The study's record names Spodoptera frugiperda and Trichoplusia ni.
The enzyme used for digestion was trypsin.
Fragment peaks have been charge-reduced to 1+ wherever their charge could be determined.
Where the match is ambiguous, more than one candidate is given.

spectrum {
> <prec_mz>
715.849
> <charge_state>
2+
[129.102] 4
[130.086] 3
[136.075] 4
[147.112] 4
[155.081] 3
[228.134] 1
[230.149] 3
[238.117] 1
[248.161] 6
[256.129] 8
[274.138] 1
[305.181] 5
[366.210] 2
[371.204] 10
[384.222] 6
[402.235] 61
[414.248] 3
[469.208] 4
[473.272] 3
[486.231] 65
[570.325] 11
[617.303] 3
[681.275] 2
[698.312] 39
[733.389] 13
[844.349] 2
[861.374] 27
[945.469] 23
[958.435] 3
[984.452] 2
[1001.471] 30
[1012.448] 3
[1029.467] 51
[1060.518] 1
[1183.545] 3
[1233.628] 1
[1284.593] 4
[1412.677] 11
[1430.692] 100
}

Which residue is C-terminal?
It is lysine (K).

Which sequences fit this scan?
{"RVDDPDYPAPGTK": "confident, 99%"}

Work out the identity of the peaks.
1430.692,precursor
486.231,b4
402.235,y4
1029.467,b9
698.312,b6
1001.471,a9
861.374,b7
945.469,y9
733.389,y7
570.325,y6
371.204,b3
256.129,int. PGT
384.222,y4-18
248.161,y2
305.181,y3
469.208,b4-17
147.112,y1
129.102,y1-18
136.075,imm Y
1284.593,b12
473.272,y5
230.149,y2-18
155.081,int. PG
130.086,y1-17
958.435,b8
1183.545,b11
844.349,b7-17
238.117,int. PGT-18

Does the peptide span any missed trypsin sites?
The enzyme failed to cut after R1, giving a count of 1.

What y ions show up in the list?
y1, y2, y3, y4, y5, y6, y7 and y9.

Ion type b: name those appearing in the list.
b3, b4, b6, b7, b8, b9, b11 and b12.